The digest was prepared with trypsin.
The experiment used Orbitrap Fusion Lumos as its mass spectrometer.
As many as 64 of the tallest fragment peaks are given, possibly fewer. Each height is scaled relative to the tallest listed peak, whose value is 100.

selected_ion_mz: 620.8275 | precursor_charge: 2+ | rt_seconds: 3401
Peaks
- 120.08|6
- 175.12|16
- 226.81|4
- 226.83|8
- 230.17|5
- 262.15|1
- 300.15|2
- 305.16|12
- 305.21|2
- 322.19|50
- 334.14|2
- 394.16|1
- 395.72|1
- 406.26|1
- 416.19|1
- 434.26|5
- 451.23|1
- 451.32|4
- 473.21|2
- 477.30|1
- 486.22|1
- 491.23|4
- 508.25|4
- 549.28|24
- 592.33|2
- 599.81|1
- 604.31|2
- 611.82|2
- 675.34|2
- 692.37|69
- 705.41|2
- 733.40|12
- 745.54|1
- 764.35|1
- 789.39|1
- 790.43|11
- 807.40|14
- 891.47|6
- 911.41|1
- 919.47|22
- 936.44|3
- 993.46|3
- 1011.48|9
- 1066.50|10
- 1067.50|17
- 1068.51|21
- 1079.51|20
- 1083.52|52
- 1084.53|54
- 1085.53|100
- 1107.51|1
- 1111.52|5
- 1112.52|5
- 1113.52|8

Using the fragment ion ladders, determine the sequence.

Precursor record: m/z 620.8275 | charge 2+ | neutral mass 1239.640 Da.

y series, read from the C-terminus, starting from water plus a proton (19.018):
y1 175.12: +156.10 = R
y2 322.19: +147.07 = F
y3 451.23: +129.04 = E
y4 508.25: +57.02 = G
y6 692.37: +184.12 = a gap consistent with A + L/I
y7 807.40: +115.03 = D
MH+ - last y ion: 433.25 = E with the terminal +304.21

In the b series, reading runs from the N-terminus and begins at a proton (1.007):
b1 434.26: +433.25 = E with the terminal +304.21
b2 549.28: +115.02 = D
b4 733.40: +184.12 = a gap consistent with A + L/I
b? 919.47: +186.07 = a gap consistent with W, or A + D, or E + G
MH+ minus water minus the last b ion: 303.17 = a gap consistent with F + R

Together the steps give [TMTpro]-ED[184.12]GEFR, with each open stretch written as its mass.

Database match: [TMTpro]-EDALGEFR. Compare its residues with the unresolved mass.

184.12: AL, 184.121 by calculation
Peptide mass: 1239.642 Da (calculated).

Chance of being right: 99%
Annotation:
692.37 y6
322.19 y2
549.28 b2
919.47 b6
175.12 y1
807.40 y7
733.40 b4
305.16 y2-NH3
891.47 a6
120.08 imm F
434.26 b1
508.25 y4
491.23 y4-NH3
300.15 internal DAL
592.33 a3
305.21 tag ion
705.41 a4
334.14 internal GEF
611.82 p-H2O++
604.31 y5-NH3
675.34 y6-NH3
789.39 y7-H2O
451.23 y3
406.26 a1